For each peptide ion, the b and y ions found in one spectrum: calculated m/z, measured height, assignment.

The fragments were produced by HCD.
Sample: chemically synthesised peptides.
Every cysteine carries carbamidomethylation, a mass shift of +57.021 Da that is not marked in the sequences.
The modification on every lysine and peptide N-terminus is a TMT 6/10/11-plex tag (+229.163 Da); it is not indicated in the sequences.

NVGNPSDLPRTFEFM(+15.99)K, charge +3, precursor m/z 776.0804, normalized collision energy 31
BEGIN PEAKS
344.2131 (0.143) (b1)
376.2757 (0.286) (y1)
443.2816 (0.143) (b2)
614.3459 (0.286) (b4)
707.3917 (1.000) (y9 2+)
913.4577 (1.000) (b7)
1026.5417 (0.143) (b8)
END PEAKS

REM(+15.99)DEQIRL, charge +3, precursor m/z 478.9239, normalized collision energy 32
BEGIN PEAKS
132.1019 (0.122) (y1)
193.6393 (0.108) (b1 2+)
258.1606 (0.203) (b2 2+)
288.2030 (0.378) (y2)
329.6978 (0.176) (y5 2+)
331.6783 (0.068) (b3 2+)
386.2713 (0.027) (b1)
389.1918 (0.784) (b4 2+)
401.2871 (0.473) (y3)
453.7131 (0.392) (b5 2+)
517.7424 (1.000) (b6 2+)
529.3456 (0.716) (y4)
574.2844 (0.338) (b7 2+)
658.3882 (0.905) (y5)
773.4152 (0.216) (y6)
END PEAKS

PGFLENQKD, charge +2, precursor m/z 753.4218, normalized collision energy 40
BEGIN PEAKS
327.2230 (0.040) (b1)
384.2444 (0.550) (b2)
491.3027 (0.490) (y2)
531.3129 (1.000) (b3)
619.3613 (0.310) (y3)
644.3969 (0.460) (b4)
686.9031 (0.190) (b8 2+)
733.4042 (0.500) (y4)
773.4395 (0.520) (b5)
862.4468 (0.330) (y5)
887.4824 (0.340) (b6)
975.5308 (0.230) (y6)
1015.5410 (0.190) (b7)
1122.5992 (0.090) (y7)
1179.6207 (0.160) (y8)
END PEAKS

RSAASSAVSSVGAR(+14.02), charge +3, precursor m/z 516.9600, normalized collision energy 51
BEGIN PEAKS
189.1346 (1.000) (y1)
193.6393 (0.130) (b1 2+)
237.1553 (0.180) (b2 2+)
260.1717 (0.060) (y2)
317.1932 (0.360) (y3)
351.7084 (0.190) (b5 2+)
380.7192 (0.080) (y8 2+)
386.2713 (0.110) (b1)
395.2245 (0.320) (b6 2+)
416.2616 (0.190) (y4)
430.7430 (0.330) (b7 2+)
480.2772 (0.170) (b8 2+)
503.2936 (0.250) (y5)
544.3405 (0.190) (b3)
590.3256 (0.660) (y6)
689.3940 (0.140) (y7)
702.4096 (0.080) (b5)
760.4312 (0.060) (y8)
789.4417 (0.220) (b6)
860.4788 (0.150) (b7)
END PEAKS

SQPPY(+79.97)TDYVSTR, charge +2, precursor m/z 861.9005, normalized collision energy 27
BEGIN PEAKS
175.1190 (0.070) (y1)
276.1666 (0.030) (y2)
317.2022 (0.170) (b1)
363.1987 (0.100) (y3)
445.2608 (1.000) (b2)
462.2671 (0.030) (y4)
542.3136 (0.020) (b3)
625.3304 (0.300) (y5)
639.7737 (0.040) (y10 2+)
740.3574 (0.010) (y6)
841.4050 (0.020) (y7)
1098.4706 (0.110) (b7)
1181.4874 (0.020) (y9)
1261.5339 (0.020) (b8)
1278.5402 (0.270) (y10)
1360.6024 (0.030) (b9)
END PEAKS